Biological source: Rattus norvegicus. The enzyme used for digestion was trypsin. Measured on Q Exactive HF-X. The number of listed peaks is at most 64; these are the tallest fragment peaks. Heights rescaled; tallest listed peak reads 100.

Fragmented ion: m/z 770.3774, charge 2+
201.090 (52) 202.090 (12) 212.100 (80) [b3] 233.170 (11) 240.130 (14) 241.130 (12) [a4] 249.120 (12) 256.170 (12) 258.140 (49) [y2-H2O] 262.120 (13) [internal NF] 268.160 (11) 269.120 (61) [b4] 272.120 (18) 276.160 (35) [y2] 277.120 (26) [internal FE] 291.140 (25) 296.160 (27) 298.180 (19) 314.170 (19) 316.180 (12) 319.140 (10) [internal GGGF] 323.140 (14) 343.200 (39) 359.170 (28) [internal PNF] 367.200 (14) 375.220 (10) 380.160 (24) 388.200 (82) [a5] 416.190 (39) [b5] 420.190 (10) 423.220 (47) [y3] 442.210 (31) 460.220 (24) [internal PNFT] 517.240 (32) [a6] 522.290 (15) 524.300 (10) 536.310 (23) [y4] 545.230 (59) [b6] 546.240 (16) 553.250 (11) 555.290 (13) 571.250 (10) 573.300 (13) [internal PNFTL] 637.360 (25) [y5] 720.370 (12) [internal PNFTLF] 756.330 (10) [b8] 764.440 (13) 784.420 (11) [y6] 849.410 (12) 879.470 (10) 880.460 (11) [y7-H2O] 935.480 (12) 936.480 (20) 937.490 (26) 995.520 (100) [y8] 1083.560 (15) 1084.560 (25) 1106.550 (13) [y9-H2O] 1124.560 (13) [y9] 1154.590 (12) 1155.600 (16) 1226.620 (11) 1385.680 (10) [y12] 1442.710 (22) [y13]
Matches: {"PGGGFEPNFTLFEK": "99%"}
Modifications: none; Elemental formula: C73H102N16O21; Precursor mass error: -0.2 ppm; Bonds covered: 11 of 13; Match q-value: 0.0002; Precursor neutral mass: 1538.740 Da; Order taken from the database: P7-N8, E13-K14